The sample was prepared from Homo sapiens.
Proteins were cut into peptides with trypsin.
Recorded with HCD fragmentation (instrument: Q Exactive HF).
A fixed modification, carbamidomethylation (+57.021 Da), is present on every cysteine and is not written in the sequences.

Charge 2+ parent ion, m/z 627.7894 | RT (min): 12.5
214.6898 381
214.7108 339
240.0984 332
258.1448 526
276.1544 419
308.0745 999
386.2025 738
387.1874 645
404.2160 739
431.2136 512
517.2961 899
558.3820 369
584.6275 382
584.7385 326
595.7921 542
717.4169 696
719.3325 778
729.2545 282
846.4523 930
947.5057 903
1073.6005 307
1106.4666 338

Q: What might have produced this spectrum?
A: M(ox)CTEK(lac)IQEK 0.90

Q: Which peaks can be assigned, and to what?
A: 276.15 -> y2 +EK, 404.22 -> y3 +Q, 517.30 -> y4 +I, 717.42 -> y5 +K(lac), 846.45 -> y6 +E, 947.51 -> y7 +T, 308.07 -> b2 +M(ox)C, 258.14 -> y2-H2O, 386.20 -> y3-H2O, 387.19 -> y3-NH3, 595.79 -> precursor-CH4SO++, 431.21 -> internal-TEK(lac)

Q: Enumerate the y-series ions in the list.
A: y2, y3, y4, y5, y6 and y7.

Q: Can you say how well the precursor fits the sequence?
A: The mass error is +0.9 ppm, as the calculated m/z is 627.7889.

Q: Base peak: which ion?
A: The peak at m/z 308.0745 is assigned to b2, which represents the first 2 residues (MC), charge 1+.